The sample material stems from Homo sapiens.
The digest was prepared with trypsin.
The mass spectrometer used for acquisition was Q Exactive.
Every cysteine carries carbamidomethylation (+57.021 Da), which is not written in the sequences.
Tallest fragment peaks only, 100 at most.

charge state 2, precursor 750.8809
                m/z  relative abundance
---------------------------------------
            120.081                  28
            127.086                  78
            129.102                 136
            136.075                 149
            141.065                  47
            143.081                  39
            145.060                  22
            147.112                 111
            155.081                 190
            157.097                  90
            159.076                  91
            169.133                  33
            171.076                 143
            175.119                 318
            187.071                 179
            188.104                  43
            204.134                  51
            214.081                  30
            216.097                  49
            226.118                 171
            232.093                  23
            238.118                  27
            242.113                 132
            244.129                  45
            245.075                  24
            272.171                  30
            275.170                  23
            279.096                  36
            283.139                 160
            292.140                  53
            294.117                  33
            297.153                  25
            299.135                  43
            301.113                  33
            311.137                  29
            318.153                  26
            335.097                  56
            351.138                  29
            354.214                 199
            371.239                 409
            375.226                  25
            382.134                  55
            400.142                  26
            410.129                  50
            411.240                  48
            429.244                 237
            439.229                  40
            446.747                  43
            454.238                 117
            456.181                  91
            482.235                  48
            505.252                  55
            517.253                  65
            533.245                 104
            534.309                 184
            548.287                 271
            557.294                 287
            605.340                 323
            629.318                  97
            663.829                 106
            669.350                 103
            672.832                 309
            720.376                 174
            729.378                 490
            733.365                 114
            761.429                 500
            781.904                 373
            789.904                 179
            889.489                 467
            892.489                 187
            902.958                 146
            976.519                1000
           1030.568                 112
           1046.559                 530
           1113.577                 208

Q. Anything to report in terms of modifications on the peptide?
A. Yes. Reportable: carbamylation on the N-terminus.

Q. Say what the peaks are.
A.
y(1) +R	175.119
y(3) +PV	371.239
y(4) +Y	534.309
y(5) +A	605.340
y(7) +GV	761.429
y(8) +Q	889.489
y(9) +S	976.519
y(10) +H	1113.577
y(10)++	557.294
y(12)++ +GS	629.318
y(13)++ +S	672.832
b(1) +(carb)-L	157.097
b(2) +S	244.129
b(13)++	663.829
y(3)-NH3	354.214
y(10)-H2O++	548.287
b(2)-H2O	226.118
b(3)-H2O	283.139
a(1)	129.102
SG internal	145.060
SQ-CO internal	188.104
SGS-H2O internal	214.081
SQ internal	216.097
SGS internal	232.093
Y immonium	136.075

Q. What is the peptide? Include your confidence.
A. (carb)-LSGSHSQGVAYPVR - 0.90